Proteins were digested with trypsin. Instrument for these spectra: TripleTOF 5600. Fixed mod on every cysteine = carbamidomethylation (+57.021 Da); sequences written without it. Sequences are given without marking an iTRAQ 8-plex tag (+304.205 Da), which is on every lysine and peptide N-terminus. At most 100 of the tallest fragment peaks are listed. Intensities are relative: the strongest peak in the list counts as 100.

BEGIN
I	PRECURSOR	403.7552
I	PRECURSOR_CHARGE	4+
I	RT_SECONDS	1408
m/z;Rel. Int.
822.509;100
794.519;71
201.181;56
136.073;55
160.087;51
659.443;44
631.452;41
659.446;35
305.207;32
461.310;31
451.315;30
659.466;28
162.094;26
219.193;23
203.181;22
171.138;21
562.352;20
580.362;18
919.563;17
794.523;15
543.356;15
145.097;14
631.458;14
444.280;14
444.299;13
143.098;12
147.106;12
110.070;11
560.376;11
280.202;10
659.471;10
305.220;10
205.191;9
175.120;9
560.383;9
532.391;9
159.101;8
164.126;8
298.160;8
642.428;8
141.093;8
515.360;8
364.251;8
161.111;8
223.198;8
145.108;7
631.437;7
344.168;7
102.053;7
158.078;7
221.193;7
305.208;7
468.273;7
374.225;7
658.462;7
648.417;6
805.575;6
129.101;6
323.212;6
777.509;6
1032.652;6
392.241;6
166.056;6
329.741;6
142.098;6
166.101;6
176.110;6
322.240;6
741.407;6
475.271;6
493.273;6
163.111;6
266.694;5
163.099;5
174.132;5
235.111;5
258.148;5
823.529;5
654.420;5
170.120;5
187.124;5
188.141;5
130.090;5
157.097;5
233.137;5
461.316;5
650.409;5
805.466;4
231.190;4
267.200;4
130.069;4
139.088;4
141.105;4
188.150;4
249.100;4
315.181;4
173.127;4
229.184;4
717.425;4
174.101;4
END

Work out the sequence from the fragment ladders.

The uncharged mass of the precursor at m/z 403.7552 (4+) is 1610.992 Da.

Here is the b series, read from the N-terminus and starting from a proton (1.007):
b1 461.316: +460.309 = R with the terminal +304.21
b2 560.383: +99.067 = V
b3 659.446: +99.063 = V
b4 822.509: +163.063 = Y
b5 919.563: +97.054 = P
b6 1032.652: +113.089 = L/I
Whole peptide (MH+, less water) minus the last b ion: 561.34 = a gap consistent with E + K(+304.21)

Putting the steps together: RVVYPL<561.34>. This is not a full sequence. Any L could be I.

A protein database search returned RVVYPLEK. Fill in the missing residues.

EK[+304.2054] accounts for the 561.34 gap (calc. 561.343).
The whole peptide comes to 1610.997 Da, against 1610.992 measured.

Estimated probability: 0.99
Matched peaks:
m/z 822.509: b4
m/z 794.519: a4
m/z 136.073: imm(Y)
m/z 659.446: b3
m/z 451.315: y1
m/z 562.352: y2-H2O
m/z 580.362: y2
m/z 919.563: b5
m/z 543.356: b2-NH3
m/z 631.458: a3
m/z 560.383: b2
m/z 532.391: a2
m/z 642.428: b3-NH3
m/z 102.053: imm(E)
m/z 468.273: y5-H2O²⁺
m/z 1032.652: b6
m/z 461.316: b1